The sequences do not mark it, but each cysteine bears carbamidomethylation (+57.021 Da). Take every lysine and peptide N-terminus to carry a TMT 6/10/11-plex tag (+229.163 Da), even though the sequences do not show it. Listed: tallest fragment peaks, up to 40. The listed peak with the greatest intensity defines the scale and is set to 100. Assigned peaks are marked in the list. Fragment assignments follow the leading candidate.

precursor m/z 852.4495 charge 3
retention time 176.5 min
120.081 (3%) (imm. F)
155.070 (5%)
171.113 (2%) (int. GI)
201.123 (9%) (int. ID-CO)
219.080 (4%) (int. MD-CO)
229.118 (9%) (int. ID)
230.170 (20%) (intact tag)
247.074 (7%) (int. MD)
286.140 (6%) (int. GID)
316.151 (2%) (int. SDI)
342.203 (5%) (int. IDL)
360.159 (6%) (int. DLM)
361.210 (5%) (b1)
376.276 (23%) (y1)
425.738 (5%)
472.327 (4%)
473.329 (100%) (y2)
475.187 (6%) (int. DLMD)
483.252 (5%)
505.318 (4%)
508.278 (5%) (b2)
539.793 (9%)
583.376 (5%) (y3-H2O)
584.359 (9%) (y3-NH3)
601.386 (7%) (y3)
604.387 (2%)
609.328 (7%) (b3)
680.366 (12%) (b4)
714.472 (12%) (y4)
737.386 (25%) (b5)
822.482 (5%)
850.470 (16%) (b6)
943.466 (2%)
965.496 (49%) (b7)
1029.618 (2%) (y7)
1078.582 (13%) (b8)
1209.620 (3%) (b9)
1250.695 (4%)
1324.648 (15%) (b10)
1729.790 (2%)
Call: MFTAGIDLMDMASDILQPK (prob. 99%)
Formula: C107[13C]8H189N23[15N]2O33S3; Mass error: +0.6 ppm; Organism: Homo sapiens; Precursor neutral mass: 2554.327 Da

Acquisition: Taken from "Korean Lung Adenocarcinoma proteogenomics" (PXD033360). This sample is of Homo sapiens origin. The sample: material: lung tissue; clinical group: never-smoker lung adenocarcinoma without EGFR or ALK alteration; extract: tryptic peptides, high-pH reversed-phase fraction, global proteome; fraction: 12. Proteins were digested with trypsin. How were the spectra acquired? On Q Exactive, using HCD.